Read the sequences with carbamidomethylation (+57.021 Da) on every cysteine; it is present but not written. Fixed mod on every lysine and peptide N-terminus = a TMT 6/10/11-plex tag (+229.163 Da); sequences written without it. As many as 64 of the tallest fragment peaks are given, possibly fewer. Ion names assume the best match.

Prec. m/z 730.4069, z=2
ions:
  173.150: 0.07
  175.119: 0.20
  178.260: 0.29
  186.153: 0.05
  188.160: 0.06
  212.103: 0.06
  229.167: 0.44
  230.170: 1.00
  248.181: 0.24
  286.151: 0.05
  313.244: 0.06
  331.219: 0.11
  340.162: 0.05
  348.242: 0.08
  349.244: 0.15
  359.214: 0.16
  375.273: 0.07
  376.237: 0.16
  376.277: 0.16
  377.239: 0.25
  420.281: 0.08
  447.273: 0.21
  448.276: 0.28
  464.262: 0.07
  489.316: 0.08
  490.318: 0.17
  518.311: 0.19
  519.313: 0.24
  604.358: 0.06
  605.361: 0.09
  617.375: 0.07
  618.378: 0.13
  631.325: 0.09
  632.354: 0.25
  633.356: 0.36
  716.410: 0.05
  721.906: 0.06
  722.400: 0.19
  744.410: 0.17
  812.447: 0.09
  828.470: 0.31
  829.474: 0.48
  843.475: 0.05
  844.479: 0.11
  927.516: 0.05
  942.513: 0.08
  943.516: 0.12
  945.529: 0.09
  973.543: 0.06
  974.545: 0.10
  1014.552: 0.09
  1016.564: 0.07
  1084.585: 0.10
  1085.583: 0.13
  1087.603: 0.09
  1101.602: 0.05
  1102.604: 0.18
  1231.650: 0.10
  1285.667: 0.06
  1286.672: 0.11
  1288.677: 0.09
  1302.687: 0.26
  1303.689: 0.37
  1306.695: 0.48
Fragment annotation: 175.119 [y1 +R], 716.410 [y7], 973.543 [y10 +GSL], 1101.602 [y11 +Q], 359.214 [b1 +E], 631.325 [b4 +QGS], 744.410 [b5 +L], 843.475 [b6 +V], 286.151 [y2-17], 331.219 [a1], 230.170 [intact tag]
Sequence: EQGSLVTAAAQR
Conf.: 0.99
Modifications: only the fixed ones | Monoisotopic mass: 1458.7993 Da | Share of listed intensity explained: 19% | Bonds covered: 6 of 11 | Measured neutral mass: 1458.799 Da | Order not shown by the fragments: G3-S4, T7-Q11

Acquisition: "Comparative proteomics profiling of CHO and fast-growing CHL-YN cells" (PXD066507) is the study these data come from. The sample was taken from Cricetulus griseus. The proteins had been digested by trypsin. Spectra were acquired by HCD fragmentation; the instrument was Orbitrap Fusion Lumos.